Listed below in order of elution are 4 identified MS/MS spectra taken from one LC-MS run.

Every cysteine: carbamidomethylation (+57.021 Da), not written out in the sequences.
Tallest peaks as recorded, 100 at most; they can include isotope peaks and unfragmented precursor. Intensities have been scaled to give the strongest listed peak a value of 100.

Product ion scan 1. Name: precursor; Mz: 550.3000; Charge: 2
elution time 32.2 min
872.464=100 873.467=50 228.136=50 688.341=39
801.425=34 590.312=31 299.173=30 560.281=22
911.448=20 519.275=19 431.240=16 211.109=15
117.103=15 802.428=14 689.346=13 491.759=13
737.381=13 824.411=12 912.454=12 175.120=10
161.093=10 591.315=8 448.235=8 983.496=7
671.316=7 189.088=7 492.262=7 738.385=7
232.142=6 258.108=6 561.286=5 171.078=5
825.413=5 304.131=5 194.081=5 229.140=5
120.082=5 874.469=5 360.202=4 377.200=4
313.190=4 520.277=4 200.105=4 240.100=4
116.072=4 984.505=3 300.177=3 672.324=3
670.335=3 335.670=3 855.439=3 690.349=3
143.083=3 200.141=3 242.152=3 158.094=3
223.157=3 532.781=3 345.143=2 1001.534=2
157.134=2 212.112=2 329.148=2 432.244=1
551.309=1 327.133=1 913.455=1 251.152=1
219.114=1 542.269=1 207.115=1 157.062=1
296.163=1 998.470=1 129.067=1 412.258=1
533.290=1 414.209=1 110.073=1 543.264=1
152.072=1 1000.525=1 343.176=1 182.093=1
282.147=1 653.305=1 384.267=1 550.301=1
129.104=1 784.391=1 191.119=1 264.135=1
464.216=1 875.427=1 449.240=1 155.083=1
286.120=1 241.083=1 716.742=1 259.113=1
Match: VQALQEAQGR - 0.99
Fragment annotation:
| m/z | ion |
|---|---|
| 158.09 | y1-NH3+ |
| 175.12 | y1+ |
| 200.11 | internal QA |
| 200.14 | a2+ |
| 211.11 | b2-NH3+ |
| 212.11 | b2-NH3+ isotope |
| 228.14 | b2+ |
| 229.14 | b2+ isotope |
| 232.14 | y2+ |
| 240.10 | internal QE-H2O |
| 242.15 | internal LQ |
| 258.11 | internal QE |
| 259.11 | internal QE isotope |
| 282.15 | b3-NH3+ |
| 299.17 | b3+ |
| 300.18 | b3+ isotope |
| 313.19 | internal QAL |
| 329.15 | internal QEA |
| 335.67 | y6-H2O++ |
| 343.18 | y3-NH3+ |
| 360.20 | y3+ |
| 412.26 | b4+ |
| 414.21 | y4-NH3+ |
| 431.24 | y4+ |
| 432.24 | y4+ isotope |
| 491.76 | y9-H2O++ |
| 492.26 | y9-H2O++ isotope |
| 542.27 | y5-H2O+ |
| 550.30 | precursor++ |
| 560.28 | y5+ |
| 561.29 | y5+ isotope |
| 670.34 | y6-H2O+ |
| 671.32 | y6-NH3+ |
| 672.32 | y6-NH3+ isotope |
| 688.34 | y6+ |
| 689.35 | y6+ isotope |
| 690.35 | y6+ 2nd isotope |
| 801.43 | y7+ |
| 802.43 | y7+ isotope |
| 855.44 | y8-NH3+ |
| 872.46 | y8+ |
| 873.47 | y8+ isotope |
| 874.47 | y8+ 2nd isotope |
| 983.50 | y9-NH3+ |
| 984.51 | y9-NH3+ isotope |
| 1000.53 | y9+ |

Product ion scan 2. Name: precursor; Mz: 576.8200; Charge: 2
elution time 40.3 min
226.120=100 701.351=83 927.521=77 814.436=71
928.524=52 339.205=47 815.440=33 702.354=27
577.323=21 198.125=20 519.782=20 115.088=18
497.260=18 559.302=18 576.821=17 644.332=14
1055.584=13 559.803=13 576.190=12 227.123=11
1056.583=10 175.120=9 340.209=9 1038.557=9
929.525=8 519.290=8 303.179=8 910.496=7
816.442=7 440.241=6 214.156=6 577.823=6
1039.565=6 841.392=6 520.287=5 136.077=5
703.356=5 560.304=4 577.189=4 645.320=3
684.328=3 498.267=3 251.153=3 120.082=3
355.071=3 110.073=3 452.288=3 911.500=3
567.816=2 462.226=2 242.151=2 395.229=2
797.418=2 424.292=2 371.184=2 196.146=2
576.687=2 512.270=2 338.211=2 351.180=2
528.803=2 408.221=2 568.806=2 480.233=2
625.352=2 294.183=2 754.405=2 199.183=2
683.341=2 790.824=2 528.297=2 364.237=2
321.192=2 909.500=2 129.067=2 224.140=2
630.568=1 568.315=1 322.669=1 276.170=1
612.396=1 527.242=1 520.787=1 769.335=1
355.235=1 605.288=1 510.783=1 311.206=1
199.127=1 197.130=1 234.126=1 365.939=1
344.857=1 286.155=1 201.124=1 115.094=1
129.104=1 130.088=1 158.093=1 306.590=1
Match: PQLLGFGHGAR - 0.99
Fragment annotation:
| m/z | ion |
|---|---|
| 110.07 | imm H |
| 120.08 | imm F |
| 129.07 | internal GA |
| 158.09 | y1-NH3+ |
| 175.12 | y1+ |
| 198.13 | a2+ |
| 199.13 | a2+ isotope |
| 214.16 | internal QL-CO |
| 226.12 | b2+ |
| 227.12 | b2+ isotope |
| 242.15 | internal QL |
| 286.16 | y3-NH3+ |
| 303.18 | y3+ |
| 311.21 | a3+ |
| 321.19 | b3-H2O+ |
| 322.67 | y6++ |
| 339.21 | b3+ |
| 340.21 | b3+ isotope |
| 351.18 | y7++ |
| 355.24 | internal QLL |
| 424.29 | a4+ |
| 440.24 | y4+ |
| 452.29 | b4+ |
| 480.23 | y5-NH3+ |
| 497.26 | y5+ |
| 498.27 | y5+ isotope |
| 519.78 | y10-NH3++ |
| 520.29 | y10-NH3++ isotope |
| 520.79 | y10-NH3++ 2nd isotope |
| 528.30 | y10++ |
| 528.80 | y10++ isotope |
| 567.82 | precursor-H2O++ |
| 568.32 | precursor-H2O++ isotope |
| 576.82 | precursor++ |
| 577.32 | precursor++ isotope |
| 577.82 | precursor++ 2nd isotope |
| 644.33 | y6+ |
| 684.33 | y7-NH3+ |
| 701.35 | y7+ |
| 702.35 | y7+ isotope |
| 703.36 | y7+ 2nd isotope |
| 814.44 | y8+ |
| 815.44 | y8+ isotope |
| 816.44 | y8+ 2nd isotope |
| 910.50 | y9-NH3+ |
| 911.50 | y9-NH3+ isotope |
| 927.52 | y9+ |
| 928.52 | y9+ isotope |
| 929.53 | y9+ 2nd isotope |
| 1038.56 | y10-NH3+ |
| 1039.57 | y10-NH3+ isotope |
| 1055.58 | y10+ |
| 1056.58 | y10+ isotope |

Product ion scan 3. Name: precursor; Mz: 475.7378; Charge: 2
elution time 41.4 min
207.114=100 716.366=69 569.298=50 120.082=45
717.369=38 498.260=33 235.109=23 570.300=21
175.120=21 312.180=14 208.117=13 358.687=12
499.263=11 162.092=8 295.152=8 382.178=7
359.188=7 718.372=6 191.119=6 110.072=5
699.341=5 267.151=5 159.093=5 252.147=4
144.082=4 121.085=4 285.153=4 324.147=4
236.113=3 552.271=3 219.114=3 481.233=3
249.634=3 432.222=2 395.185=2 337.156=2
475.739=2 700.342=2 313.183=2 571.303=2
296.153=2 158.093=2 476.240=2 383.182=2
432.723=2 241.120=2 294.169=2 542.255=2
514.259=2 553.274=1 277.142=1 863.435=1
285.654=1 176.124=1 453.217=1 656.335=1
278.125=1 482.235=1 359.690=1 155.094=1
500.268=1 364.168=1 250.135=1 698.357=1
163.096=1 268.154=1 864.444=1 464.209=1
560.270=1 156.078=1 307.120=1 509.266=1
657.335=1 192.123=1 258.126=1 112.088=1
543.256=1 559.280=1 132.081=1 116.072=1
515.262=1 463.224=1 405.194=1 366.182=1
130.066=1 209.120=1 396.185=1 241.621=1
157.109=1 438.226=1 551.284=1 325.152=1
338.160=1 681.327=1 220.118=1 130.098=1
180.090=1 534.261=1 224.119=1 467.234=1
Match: SFFAWHR - 0.99
Fragment annotation:
| m/z | ion |
|---|---|
| 110.07 | imm H |
| 112.09 | imm R-NH3 |
| 120.08 | imm F |
| 121.09 | imm F isotope |
| 157.11 | y1-H2O+ |
| 158.09 | y1-NH3+ |
| 159.09 | imm W |
| 175.12 | y1+ |
| 176.12 | y1+ isotope |
| 191.12 | internal FA-CO |
| 192.12 | internal FA-CO isotope |
| 207.11 | a2+ |
| 208.12 | a2+ isotope |
| 209.12 | a2+ 2nd isotope |
| 219.11 | internal FA |
| 220.12 | internal FA isotope |
| 235.11 | b2+ |
| 236.11 | b2+ isotope |
| 258.13 | internal AW |
| 285.15 | y4++ |
| 285.65 | y4++ isotope |
| 294.17 | y2-H2O+ |
| 295.15 | y2-NH3+ |
| 296.15 | internal WH-CO |
| 312.18 | y2+ |
| 313.18 | y2+ isotope |
| 324.15 | internal WH |
| 325.15 | internal WH isotope |
| 358.69 | y5++ |
| 359.19 | y5++ isotope |
| 359.69 | y5++ 2nd isotope |
| 364.17 | b3-H2O+ |
| 366.18 | internal FFA |
| 382.18 | b3+ |
| 383.18 | b3+ isotope |
| 395.19 | internal AWH |
| 396.19 | internal AWH isotope |
| 405.19 | internal FAW |
| 432.22 | y6++ |
| 432.72 | y6++ isotope |
| 453.22 | b4+ |
| 475.74 | precursor++ |
| 476.24 | precursor++ isotope |
| 481.23 | y3-NH3+ |
| 482.24 | y3-NH3+ isotope |
| 498.26 | y3+ |
| 499.26 | y3+ isotope |
| 500.27 | y3+ 2nd isotope |
| 542.26 | internal FAWH |
| 543.26 | internal FAWH isotope |
| 551.28 | y4-H2O+ |
| 552.27 | y4-NH3+ |
| 553.27 | y4-NH3+ isotope |
| 569.30 | y4+ |
| 570.30 | y4+ isotope |
| 571.30 | y4+ 2nd isotope |
| 699.34 | y5-NH3+ |
| 700.34 | y5-NH3+ isotope |
| 716.37 | y5+ |
| 717.37 | y5+ isotope |
| 718.37 | y5+ 2nd isotope |
| 863.44 | y6+ |
| 864.44 | y6+ isotope |

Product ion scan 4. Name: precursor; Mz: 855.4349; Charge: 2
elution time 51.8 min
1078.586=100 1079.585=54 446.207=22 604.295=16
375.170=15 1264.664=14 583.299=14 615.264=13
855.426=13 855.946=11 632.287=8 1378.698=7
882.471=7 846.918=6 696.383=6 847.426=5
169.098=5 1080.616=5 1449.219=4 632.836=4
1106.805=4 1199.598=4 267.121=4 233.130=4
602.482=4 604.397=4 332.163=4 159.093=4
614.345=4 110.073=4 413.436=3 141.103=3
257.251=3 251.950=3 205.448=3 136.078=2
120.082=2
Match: APYNWPVWLGVHDR - 0.99
Fragment annotation:
| m/z | ion |
|---|---|
| 110.07 | imm H |
| 136.08 | imm Y |
| 141.10 | a2+ |
| 159.09 | imm W |
| 169.10 | b2+ |
| 332.16 | b3+ |
| 375.17 | internal PYN |
| 446.21 | b4+ |
| 583.30 | y5+ |
| 604.30 | a5+ |
| 615.26 | b5-NH3+ |
| 632.29 | b5+ |
| 632.84 | y10++ |
| 696.38 | y6+ |
| 846.92 | precursor-NH3++ |
| 847.43 | precursor-NH3++ isotope |
| 882.47 | y7+ |
| 1078.59 | y9+ |
| 1079.59 | y9+ isotope |
| 1264.66 | y10+ |
| 1378.70 | y11+ |

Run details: This one is from Homo sapiens. The fragmentation method was HCD.